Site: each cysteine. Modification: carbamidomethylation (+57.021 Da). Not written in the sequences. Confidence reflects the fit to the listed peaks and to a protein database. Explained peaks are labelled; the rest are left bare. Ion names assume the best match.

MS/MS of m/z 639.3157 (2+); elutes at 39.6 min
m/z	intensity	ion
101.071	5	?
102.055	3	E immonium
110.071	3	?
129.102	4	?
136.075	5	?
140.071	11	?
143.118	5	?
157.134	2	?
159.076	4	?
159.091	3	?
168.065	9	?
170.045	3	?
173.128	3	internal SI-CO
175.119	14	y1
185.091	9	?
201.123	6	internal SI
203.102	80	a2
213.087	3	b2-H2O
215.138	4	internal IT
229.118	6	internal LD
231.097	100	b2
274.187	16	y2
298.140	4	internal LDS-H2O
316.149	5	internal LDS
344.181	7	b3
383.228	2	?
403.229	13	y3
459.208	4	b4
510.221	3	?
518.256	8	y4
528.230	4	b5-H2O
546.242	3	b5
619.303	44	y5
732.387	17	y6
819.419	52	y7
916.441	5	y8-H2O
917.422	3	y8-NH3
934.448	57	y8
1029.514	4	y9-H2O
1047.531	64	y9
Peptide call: TELDSITDEVR (very high, 99%)
Modifications: none; Share of listed intensity explained: 89%; Bonds covered: 9 of 10; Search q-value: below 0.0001; Species: Amycolatopsis mediterranei

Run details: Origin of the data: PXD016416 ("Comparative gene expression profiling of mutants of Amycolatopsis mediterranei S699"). Sample species: Amycolatopsis mediterranei S699. Sample conditions: material: cells. Digestion protease: trypsin. The experiment used Q Exactive as its mass spectrometer.